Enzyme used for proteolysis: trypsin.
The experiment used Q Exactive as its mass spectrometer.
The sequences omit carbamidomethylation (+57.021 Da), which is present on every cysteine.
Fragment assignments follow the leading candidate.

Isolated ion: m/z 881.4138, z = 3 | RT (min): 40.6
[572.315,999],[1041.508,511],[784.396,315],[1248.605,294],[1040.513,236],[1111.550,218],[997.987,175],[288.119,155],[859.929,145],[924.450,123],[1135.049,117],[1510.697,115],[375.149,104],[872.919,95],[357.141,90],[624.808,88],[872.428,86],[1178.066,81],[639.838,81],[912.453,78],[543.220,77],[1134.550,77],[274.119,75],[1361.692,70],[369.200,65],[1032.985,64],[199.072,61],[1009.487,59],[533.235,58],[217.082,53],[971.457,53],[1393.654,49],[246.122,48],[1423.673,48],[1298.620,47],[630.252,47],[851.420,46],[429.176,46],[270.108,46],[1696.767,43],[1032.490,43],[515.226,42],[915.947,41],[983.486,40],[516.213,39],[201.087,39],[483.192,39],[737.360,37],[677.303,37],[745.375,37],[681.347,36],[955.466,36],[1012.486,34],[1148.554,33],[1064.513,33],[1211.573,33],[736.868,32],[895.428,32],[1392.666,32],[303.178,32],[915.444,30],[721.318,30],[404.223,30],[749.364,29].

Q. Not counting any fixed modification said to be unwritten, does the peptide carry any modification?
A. The answer is no.

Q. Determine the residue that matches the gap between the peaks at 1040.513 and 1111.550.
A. The gap amounts to 71.037; the matching residue is alanine (A) at residue mass 71.037.

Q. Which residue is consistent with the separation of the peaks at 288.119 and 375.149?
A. The two peaks differ by 87.030; this matches serine (S), residue mass 87.032.

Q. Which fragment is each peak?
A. 303.178 is y3 +GAR; 404.223 is y4 +T; 572.315 is y6 +PA; 784.396 is y8 +PD; 912.453 is y9 +Q; 983.486 is y10 +A; 1040.513 is y11 +G; 1111.550 is y12 +A; 1248.605 is y13 +H; 624.808 is y13(2+); 1361.692 is y14 +I; 681.347 is y14(2+); 745.375 is y15(2+) +Q; 859.929 is y17(2+) +TQ; 924.450 is y18(2+) +E; 997.987 is y19(2+) +F; 1041.508 is y20(2+) +S; 1134.550 is y21(2+) +W; 1178.066 is y22(2+) +S; 288.119 is b3 +SAE; 375.149 is b4 +S; 895.428 is y9-NH3; 736.868 is y15-NH3(2+); 851.420 is y17-NH3(2+); 915.444 is y18-H2O(2+); 915.947 is y18-NH3(2+); 1032.490 is y20-H2O(2+); 1032.985 is y20-NH3(2+); 270.108 is b3-H2O; 357.141 is b4-H2O; 543.220 is b5-H2O; 630.252 is b6-H2O; 199.072 is int(ES-H2O); 201.087 is int(AE); 217.082 is int(ES); 246.122 is int(SW-CO); 274.119 is int(SW); 1135.049 is y21(2+)+i

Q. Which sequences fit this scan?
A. SAESWSFETQQIHAGAQPDPATGAR
ID confidence: 98%